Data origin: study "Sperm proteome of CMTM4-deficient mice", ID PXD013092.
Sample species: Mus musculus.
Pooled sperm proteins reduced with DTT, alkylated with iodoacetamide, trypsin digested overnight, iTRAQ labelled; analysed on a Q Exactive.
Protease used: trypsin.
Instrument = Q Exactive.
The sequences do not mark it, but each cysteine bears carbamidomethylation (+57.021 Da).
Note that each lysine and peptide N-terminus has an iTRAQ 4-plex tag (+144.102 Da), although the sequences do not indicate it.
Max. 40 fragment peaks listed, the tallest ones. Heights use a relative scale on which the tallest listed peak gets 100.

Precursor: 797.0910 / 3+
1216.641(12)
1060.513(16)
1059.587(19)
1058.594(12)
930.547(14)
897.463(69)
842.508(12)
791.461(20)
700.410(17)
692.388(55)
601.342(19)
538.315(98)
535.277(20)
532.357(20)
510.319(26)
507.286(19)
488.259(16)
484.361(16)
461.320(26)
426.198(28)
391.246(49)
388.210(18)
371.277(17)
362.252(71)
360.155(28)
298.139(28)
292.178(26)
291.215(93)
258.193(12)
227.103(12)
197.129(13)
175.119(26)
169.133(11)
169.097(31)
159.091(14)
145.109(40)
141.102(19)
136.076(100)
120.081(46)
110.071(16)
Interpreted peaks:
291.215 → y1 +K
362.252 → y2 +A
461.320 → y3 +V
532.357 → y4 +A
692.388 → y5 +C
791.461 → y6 +V
1216.641 → y10
292.178 → b1 +F
391.246 → b2 +V
538.315 → b3 +F
897.463 → b6 +PFD
510.319 → a3
141.102 → int. PA-CO
169.097 → int. PA
298.139 → int. PAE
360.155 → int. PFD
426.198 → int. PAEQ
120.081 → Imm-F
136.076 → Imm-Y
145.109 → whole tag
Best match: FVFPFDYLPAEQVCAVAK (almost certain)
Molecular formula: C109[13C]6H169N23[15N]2O28S
Calculated monoisotopic mass: 2388.2432 Da
Error: +3.3 ppm
Bonds covered: 11 of 17
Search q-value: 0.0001
Taxon: Mus musculus